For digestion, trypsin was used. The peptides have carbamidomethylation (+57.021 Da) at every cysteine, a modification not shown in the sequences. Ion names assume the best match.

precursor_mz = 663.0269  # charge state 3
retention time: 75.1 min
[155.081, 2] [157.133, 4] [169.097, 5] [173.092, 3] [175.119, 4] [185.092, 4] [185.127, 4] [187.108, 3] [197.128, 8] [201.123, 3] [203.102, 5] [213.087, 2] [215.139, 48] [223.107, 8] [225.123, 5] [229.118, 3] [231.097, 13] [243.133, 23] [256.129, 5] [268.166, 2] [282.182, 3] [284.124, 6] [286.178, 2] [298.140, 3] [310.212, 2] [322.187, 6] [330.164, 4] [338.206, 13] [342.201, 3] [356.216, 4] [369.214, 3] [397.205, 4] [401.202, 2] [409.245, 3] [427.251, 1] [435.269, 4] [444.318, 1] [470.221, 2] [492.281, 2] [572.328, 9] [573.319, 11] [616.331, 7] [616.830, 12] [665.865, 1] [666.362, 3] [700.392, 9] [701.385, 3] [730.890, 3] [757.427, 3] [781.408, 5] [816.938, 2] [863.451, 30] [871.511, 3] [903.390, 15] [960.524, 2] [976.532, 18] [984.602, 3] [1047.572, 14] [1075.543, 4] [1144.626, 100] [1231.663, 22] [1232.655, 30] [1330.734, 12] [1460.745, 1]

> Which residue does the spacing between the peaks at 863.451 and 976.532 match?
The interval measures 113.081 and matches leucine or isoleucine (L/I), residue mass 113.084.

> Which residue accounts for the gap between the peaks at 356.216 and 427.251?
Here the gap is 71.035, a match for alanine (A) with its residue mass of 71.037.

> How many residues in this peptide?
17 residues.

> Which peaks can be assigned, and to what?
y1 = 175.119, y2 = 322.187, y3 = 435.269, y4 = 572.328, y5 = 700.392, y6 = 863.451, y7 = 976.532, y8 = 1047.572, y9 = 1144.626, y10 = 1231.663, y10²⁺ = 616.331, y11 = 1330.734, y11²⁺ = 665.865, b2 = 243.133, b3 = 356.216, b4 = 427.251, b2-H2O = 225.123, b3-H2O = 338.206, b4-H2O = 409.245, a2 = 215.139, internal AT-H2O = 155.081, internal LA-CO = 157.133, internal PA = 169.097, internal AT = 173.092, internal SP = 185.092, internal LA = 185.127, internal VS = 187.108, internal EV-CO = 201.123, internal TE-CO = 203.102, internal TE-H2O = 213.087, internal EV = 229.118, internal TE = 231.097, internal SPA = 256.129, internal LAT-H2O = 268.166, internal PAL = 282.182, internal LAT = 286.178, internal TEV = 330.164, internal SPAL = 369.214, internal ATEV = 401.202

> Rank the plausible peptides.
EILATEVSPALYQHLFR 0.99

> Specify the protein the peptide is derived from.
Ras-GAP domain-containing protein (SMACR_02368, A0A8S8ZSU8), residues 885 to 901.

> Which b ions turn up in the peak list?
b2, b3 and b4.

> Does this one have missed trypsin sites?
Zero.